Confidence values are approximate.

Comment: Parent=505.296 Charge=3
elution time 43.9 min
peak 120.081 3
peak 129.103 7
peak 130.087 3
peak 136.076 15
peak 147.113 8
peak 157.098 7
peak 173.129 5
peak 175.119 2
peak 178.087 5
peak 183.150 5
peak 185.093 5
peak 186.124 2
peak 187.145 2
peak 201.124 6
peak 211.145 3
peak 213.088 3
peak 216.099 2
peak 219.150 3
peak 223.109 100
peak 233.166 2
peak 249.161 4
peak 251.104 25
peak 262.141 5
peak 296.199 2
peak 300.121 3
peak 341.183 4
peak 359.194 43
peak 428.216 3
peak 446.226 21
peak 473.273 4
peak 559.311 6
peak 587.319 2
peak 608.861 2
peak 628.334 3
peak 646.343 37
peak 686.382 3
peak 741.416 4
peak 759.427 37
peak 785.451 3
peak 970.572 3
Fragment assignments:
147.113: y1 +K
473.273: y4 +PTQ
587.319: y5 +N
686.382: y6 +V
785.451: y7 +V
970.572: y9 +GK
608.861: y11++ +FV
185.093: b2 +SP
129.103: y1-H2O
130.087: y1-NH3
359.194: y3-NH3
157.098: a2
120.081: imm F
ID: SPLFVGKVVNPTQK [0.99]
Modifications: none | Chemical formula: C70H116N18O19 | Calculated mass: 1512.8664 Da | Explained intensity: 23% | Bonds covered: 8 of 13 | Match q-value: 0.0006 | Protein: Alpha-1-antitrypsin (LOC113909083, A0A6P9FKJ0) | Taxon: Zalophus californianus | Measured neutral mass: 1512.866 Da

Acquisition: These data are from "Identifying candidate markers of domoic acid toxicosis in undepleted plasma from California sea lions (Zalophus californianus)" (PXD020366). Sample organism: Zalophus californianus. Sample details: material: plasma, undepleted. The protease used was trypsin. For these measurements the instrument was Orbitrap Fusion Lumos.